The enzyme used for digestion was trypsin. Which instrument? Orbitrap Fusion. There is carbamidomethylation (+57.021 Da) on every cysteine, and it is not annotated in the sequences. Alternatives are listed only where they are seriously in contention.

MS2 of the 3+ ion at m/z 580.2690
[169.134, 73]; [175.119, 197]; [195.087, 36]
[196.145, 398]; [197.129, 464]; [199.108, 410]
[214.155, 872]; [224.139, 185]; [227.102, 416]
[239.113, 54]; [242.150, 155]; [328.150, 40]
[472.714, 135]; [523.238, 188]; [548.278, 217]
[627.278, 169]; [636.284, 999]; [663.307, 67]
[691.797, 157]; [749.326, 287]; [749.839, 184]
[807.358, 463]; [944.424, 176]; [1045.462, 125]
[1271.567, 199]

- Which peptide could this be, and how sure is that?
  QIPEPETHGSDASSQR
P(correct): 0.99
Lower-ranked matches: -

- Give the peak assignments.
  175.119: y1+ +R | 548.278: y5+ | 663.307: y6+ +D | 807.358: y8+ +GS | 944.424: y9+ +H | 472.714: y9++ | 1045.462: y10+ +T | 523.238: y10++ | 1271.567: y12+ +PE | 636.284: y12++ | 749.326: y14++ +PE | 242.150: b2+ +QI | 627.278: y12-H2O++ | 691.797: y13-H2O++ | 224.139: b2-H2O+ | 214.155: a2+ | 195.087: internal-HG | 199.108: internal-PE-CO | 227.102: internal-PE | 239.113: internal-TH | 328.150: internal-PET